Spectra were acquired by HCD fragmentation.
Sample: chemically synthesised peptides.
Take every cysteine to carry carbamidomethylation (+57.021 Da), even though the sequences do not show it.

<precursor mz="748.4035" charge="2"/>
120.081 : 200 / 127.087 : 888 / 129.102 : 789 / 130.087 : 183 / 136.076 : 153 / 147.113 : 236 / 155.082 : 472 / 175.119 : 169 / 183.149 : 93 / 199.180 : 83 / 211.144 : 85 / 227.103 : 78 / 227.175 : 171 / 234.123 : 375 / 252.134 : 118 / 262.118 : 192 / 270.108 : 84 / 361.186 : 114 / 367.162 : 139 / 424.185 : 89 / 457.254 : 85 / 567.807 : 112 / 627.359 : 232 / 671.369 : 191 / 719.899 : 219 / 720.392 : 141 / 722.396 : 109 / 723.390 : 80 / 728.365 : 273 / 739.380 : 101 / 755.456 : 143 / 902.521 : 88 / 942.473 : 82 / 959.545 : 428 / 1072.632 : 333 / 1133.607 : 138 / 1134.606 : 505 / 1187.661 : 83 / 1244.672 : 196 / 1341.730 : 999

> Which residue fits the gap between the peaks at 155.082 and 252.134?
The gap equals 97.052 and corresponds to proline (P), which has a residue mass of 97.053.

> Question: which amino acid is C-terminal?
Arginine (R)

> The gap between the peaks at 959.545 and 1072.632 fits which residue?
A difference of 113.087 is observed; it matches leucine or isoleucine (L/I), residue mass 113.084.

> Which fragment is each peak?
y13 1341.730, a2 127.087, b2 155.082, y9 959.545, b3-18 234.123, y10 1072.632, y6 627.359, y14(2+) 719.899, imm(F) 120.081, y12 1244.672, y13(2+) 671.369, y1 175.119, y7 755.456, int. PPGD 367.162, b3 252.134, b5 424.185, y8 902.521, y4 457.254, int. PGD 270.108, y11 1187.661

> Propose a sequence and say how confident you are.
GPPGDIGFKGIQGPR, probability 0.99

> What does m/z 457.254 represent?
Ion: y4. m/z: 457.254. Corresponds to the last 4 residues (QGPR), charge 1+.

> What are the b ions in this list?
b2, b3 and b5.